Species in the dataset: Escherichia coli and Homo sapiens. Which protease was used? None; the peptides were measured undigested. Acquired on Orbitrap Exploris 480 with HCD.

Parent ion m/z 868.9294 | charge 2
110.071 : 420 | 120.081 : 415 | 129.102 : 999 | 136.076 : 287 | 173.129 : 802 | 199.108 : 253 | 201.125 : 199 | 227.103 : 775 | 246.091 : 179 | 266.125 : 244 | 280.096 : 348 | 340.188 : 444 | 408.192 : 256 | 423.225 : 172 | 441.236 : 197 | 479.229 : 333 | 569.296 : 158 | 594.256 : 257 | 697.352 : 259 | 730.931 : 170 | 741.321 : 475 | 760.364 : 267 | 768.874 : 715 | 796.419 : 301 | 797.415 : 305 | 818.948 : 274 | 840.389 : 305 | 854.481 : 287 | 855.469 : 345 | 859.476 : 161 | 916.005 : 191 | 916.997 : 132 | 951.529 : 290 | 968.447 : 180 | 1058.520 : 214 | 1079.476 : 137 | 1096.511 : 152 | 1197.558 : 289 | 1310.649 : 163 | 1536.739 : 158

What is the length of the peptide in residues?
The peptide is 15 residues long.

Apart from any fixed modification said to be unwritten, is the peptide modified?
Yes, the peptide carries oxidation on M15.

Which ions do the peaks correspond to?
m/z 280.096: y2 +NM[Oxidation]
m/z 408.192: y3 +K
m/z 479.229: y4 +A
m/z 594.256: y5 +D
m/z 741.321: y6 +F
m/z 840.389: y7 +V
m/z 968.447: y8 +Q
m/z 1096.511: y9 +Q
m/z 1197.558: y10 +T
m/z 1310.649: y11 +L
m/z 1536.739: y13 +PE
m/z 768.874: y13(2+)
m/z 201.125: b2 +TV
m/z 1079.476: y9-17
m/z 760.364: y13-17(2+)
m/z 173.129: a2
m/z 199.108: internal PE-28
m/z 227.103: internal PE
m/z 340.188: internal PEL
m/z 441.236: internal PELT
m/z 569.296: internal PELTQ
m/z 697.352: internal PELTQQ
m/z 120.081: immonium F

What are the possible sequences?
TVPELTQQVFDAKNM[Oxidation]
Assignment confidence: 99%

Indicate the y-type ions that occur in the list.
y2, y3, y4, y5, y6, y7, y8, y9, y10, y11 and y13.